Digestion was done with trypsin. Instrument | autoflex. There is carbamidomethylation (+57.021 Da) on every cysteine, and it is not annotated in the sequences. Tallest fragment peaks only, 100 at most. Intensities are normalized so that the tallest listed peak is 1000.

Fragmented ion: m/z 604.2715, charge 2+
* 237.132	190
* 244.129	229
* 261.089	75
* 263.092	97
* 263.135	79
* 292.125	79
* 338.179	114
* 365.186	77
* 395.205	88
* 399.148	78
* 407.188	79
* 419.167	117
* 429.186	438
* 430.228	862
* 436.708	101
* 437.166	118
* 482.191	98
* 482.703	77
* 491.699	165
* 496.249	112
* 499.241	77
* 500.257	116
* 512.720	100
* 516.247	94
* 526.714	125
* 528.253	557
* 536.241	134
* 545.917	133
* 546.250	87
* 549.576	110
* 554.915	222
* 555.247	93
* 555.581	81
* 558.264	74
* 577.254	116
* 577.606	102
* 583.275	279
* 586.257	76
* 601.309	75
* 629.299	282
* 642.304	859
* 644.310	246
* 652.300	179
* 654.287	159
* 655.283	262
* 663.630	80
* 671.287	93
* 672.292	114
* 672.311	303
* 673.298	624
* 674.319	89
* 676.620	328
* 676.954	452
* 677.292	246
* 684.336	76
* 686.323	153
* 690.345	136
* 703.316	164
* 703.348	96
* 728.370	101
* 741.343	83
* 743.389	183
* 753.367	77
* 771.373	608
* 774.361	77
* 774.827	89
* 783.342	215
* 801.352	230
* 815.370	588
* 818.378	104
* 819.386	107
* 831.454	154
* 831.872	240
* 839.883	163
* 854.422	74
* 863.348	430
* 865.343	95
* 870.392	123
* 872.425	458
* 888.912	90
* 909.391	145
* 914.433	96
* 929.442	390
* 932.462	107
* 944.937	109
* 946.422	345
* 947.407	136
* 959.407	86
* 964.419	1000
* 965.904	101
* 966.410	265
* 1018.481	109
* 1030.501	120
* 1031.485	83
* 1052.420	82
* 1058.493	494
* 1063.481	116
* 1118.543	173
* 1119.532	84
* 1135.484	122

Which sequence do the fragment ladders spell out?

The precursor at m/z 604.2715 with charge 2+ has a neutral mass of 1206.528 Da.

Take water plus a proton (19.018) as the start and read the y series from the C-terminus:
y ion 437.166: +418.148 = a gap, left open
y ion 536.241: +99.075 = V
y ion 673.298: +137.057 = H
y ion 801.352: +128.054 = Q
y ion 964.419: +163.067 = Y
y ion 1063.481: +99.062 = V
From: last y ion; to: whole peptide (MH+); difference: 144.05 = perhaps G + S (order unknown)

Here is the b series, read from the N-terminus and starting from a proton (1.007):
b ion 244.129: +243.122 = perhaps D + K, or R + S (order unknown)
b ion 407.188: +163.059 = Y
b ion 672.311: +265.123 = perhaps H + Q (order unknown)
b ion 771.373: +99.062 = V
b ion 872.425: +101.052 = T
b ion 929.442: +57.017 = G
b ion 1058.493: +129.051 = E
Whole peptide (MH+, less water) minus the last b ion: 131.03 = M

Putting the steps together: (144.05 Da)VYQHVTGEM. This is not a full sequence.

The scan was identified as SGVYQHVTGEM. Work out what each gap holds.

144.05 Da is SG, whose residues add up to 144.053.
Whole peptide: calculated 1206.534 Da, measured 1206.528.

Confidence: almost certain, 99%
Ions assigned: 964.419 (y8), 673.298 (y6), 771.373 (b7), 528.253 (int VYQH), 1058.493 (b10), 872.425 (b8), 429.186 (int YQH), 929.442 (b9), 946.422 (y8-H2O), 672.311 (b6), 655.283 (b6-NH3), 644.310 (a6), 801.352 (y7), 244.129 (b3), 783.342 (y7-H2O), 654.287 (b6-H2O), 947.407 (y8-NH3), 536.241 (y5), 437.166 (y4), 419.167 (y4-H2O), 1063.481 (y9), 338.179 (int HVT), 436.708 (b8++), 395.205 (int HVTG), 407.188 (b4), 753.367 (b7-H2O), 261.089 (y2-H2O), 854.422 (b8-H2O)